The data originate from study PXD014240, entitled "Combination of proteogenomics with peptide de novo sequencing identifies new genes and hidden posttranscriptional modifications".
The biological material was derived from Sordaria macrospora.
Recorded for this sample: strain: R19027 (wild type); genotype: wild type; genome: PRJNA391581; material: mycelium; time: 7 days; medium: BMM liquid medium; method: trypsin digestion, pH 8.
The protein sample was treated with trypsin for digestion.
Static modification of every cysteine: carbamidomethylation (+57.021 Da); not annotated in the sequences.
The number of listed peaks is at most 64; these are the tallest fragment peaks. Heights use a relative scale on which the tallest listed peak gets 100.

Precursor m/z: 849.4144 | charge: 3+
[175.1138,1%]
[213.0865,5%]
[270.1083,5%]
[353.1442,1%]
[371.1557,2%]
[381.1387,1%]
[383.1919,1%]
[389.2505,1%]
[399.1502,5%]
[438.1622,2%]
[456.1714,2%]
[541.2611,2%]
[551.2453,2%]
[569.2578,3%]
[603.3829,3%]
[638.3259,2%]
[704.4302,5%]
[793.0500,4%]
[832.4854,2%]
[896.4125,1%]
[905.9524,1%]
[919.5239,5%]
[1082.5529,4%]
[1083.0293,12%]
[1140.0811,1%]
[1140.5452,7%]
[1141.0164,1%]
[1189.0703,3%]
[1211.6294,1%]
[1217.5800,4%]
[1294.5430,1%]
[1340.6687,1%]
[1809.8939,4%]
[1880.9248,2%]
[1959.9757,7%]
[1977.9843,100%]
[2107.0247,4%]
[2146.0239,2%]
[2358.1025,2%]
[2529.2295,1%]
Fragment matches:
y3 +TLR 389.2505
y5 +TL 603.3829
y6 +T 704.4302
y7 +Q 832.4854
y8 +S 919.5239
y10 +EY 1211.6294
y11 +E 1340.6687
y15 1809.8939
y16 +A 1880.9248
y17 +P 1977.9843
y18 +E 2107.0247
b4 383.1919
b6 +GE 569.2578
y17-H2O 1959.9757
y19-H2O 2146.0239
y21-H2O 2358.1025
b6-H2O 551.2453
a6 541.2611
int. PD 213.0865
int. GPD 270.1083
int. PDGE 399.1502
int. PAPRTD 638.3259
Top hit: LGPDGEPAPRTDEEYSQTTLTLR (firm)
Theoretical neutral mass: 2545.2296 Da | Precursor error: -3.2 ppm | Matched intensity: 76% | Bonds covered: 12 of 22 | Neutral mass: 2545.221 Da | Residues whose order the peaks leave open: L1-D4, P9-D12, E14-Y15, T19-L20, T21-R23